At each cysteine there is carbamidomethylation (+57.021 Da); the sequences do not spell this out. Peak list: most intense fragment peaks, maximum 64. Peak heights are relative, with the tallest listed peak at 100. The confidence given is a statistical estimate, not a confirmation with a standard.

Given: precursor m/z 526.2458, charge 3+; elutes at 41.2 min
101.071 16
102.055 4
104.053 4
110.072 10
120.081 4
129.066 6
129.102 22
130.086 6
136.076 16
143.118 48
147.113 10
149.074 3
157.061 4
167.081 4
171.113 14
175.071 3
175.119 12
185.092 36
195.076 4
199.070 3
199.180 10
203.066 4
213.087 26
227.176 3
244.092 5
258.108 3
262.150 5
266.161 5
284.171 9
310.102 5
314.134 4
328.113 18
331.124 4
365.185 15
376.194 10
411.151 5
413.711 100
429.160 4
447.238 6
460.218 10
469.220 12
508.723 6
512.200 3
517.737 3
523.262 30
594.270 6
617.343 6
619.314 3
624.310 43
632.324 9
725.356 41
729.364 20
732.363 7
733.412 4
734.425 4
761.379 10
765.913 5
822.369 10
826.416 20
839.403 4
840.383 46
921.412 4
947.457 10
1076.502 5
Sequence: AVSDQESQDGLYHK (99%)
Modifications: none | Molecular formula: C66H101N19O26 | Calculated monoisotopic mass: 1575.7165 Da | Mass error: -0.6 ppm | Matched intensity: 25% | Bonds covered: 8 of 13 | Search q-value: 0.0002 | Protein match: ATP-binding cassette sub-family G member 5 (Abcg5, Q99PE8) | Location: 448-461
Explained peaks: 101.07 is Q immonium | 102.06 is E immonium | 110.07 is H immonium | 129.10 is y1-H2O | 130.09 is y1-NH3 | 136.08 is Y immonium | 143.12 is a2 | 147.11 is y1 | 171.11 is b2 | 266.16 is y2-H2O | 284.17 is y2 | 447.24 is y3 | 594.27 is y10-NH3++ | 617.34 is y5 | 732.36 is y6 | 947.46 is y8 | 1076.50 is y9

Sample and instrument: Source species: Mus musculus. The sample: genotype: wild type; material: intestine; extract: integral membrane fraction (carbonate-extracted); time: adult. The enzyme used for digestion was trypsin.